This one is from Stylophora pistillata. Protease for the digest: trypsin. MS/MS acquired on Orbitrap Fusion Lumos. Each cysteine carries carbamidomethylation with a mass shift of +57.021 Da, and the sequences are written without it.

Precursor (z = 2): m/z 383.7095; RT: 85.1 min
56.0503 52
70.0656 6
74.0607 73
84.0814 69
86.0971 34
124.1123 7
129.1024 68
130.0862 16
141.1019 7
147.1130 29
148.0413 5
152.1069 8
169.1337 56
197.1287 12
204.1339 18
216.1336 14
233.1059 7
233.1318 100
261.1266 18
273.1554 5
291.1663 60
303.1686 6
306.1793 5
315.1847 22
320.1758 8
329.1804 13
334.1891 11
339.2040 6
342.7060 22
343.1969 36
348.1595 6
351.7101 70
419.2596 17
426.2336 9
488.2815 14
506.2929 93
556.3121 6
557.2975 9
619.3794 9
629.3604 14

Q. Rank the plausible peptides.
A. M(ox)LSKSGK, 99%

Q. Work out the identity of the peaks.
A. 147.1130 -> y1 +K, 204.1339 -> y2 +G, 291.1663 -> y3 +S, 419.2596 -> y4 +K, 506.2929 -> y5 +S, 619.3794 -> y6 +L, 261.1266 -> b2 +M(ox)L, 348.1595 -> b3 +S, 129.1024 -> y1-H2O, 130.0862 -> y1-NH3, 273.1554 -> y3-H2O, 488.2815 -> y5-H2O, 197.1287 -> b2-CH4SO, 556.3121 -> b6-CH4SO, 233.1318 -> a2, 351.7101 -> p-CH4SO++, 216.1336 -> internal-SK, 303.1686 -> internal-SKS, 84.0814 -> imm. K-NH3, 86.0971 -> imm. L/I